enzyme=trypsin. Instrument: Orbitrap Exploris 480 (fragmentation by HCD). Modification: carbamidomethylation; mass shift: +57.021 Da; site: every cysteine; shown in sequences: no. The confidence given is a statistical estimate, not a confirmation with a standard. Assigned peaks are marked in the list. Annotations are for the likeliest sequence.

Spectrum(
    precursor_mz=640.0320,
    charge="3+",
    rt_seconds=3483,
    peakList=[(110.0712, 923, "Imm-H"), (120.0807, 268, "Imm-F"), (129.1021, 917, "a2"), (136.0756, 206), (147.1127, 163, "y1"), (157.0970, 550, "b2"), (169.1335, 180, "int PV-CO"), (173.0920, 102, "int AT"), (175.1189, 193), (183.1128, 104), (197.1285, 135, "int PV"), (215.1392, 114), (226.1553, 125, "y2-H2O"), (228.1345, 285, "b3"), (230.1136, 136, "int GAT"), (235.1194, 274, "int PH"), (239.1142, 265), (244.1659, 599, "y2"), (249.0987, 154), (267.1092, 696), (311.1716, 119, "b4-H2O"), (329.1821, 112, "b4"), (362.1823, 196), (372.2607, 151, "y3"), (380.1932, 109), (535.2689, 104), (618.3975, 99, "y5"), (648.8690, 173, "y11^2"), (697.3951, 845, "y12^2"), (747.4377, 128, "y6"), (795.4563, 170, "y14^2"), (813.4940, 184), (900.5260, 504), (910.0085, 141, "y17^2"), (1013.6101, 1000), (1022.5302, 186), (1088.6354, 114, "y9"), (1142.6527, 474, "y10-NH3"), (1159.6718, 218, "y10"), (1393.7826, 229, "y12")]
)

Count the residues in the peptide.
18 residues in total.

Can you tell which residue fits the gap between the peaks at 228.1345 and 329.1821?
The gap is 101.0476, which matches threonine (T), residue mass 101.0477.

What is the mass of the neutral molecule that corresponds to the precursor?
Subtract 1.00728 from the m/z and multiply the result by 3: 1917.074 Da.

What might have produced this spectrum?
VGATPVPHAEVLEFVKPK - secure